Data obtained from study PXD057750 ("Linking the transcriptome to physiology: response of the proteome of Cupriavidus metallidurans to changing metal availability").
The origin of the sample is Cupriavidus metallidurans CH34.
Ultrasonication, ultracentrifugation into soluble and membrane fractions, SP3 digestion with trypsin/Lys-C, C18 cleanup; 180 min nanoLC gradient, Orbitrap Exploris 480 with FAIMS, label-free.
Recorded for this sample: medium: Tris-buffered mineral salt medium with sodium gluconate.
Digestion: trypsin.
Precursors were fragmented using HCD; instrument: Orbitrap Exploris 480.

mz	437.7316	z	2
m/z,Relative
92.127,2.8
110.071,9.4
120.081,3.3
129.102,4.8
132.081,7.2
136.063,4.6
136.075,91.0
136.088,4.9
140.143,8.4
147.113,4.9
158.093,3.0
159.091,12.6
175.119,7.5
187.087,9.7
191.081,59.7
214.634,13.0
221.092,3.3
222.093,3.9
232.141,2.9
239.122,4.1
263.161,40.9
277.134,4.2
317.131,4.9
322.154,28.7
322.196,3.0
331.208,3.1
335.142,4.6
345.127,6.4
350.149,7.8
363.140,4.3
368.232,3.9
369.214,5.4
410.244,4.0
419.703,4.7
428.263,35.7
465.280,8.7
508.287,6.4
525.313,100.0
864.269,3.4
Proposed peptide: YWPPVGR - high, 99%
Elemental formula: C43H59N11O9
Monoisotopic mass: 873.4497 Da
Matched intensity: 65%
Bond coverage: 5 of 6
Protein match: Glycine dehydrogenase (decarboxylating) (gcvP, Q1LHM2)
Observed mass: 873.449 Da
Annotation:
| m/z | ion |
|---|---|
| 175.119 | y1 |
| 232.141 | y2 |
| 331.208 | y3 |
| 428.263 | y4 |
| 214.634 | y4++ |
| 525.313 | y5 |
| 263.161 | y5++ |
| 350.149 | b2 |
| 158.093 | y1-NH3 |
| 508.287 | y5-NH3 |
| 322.154 | a2 |
| 136.075 | imm. Y |
| 159.091 | imm. W |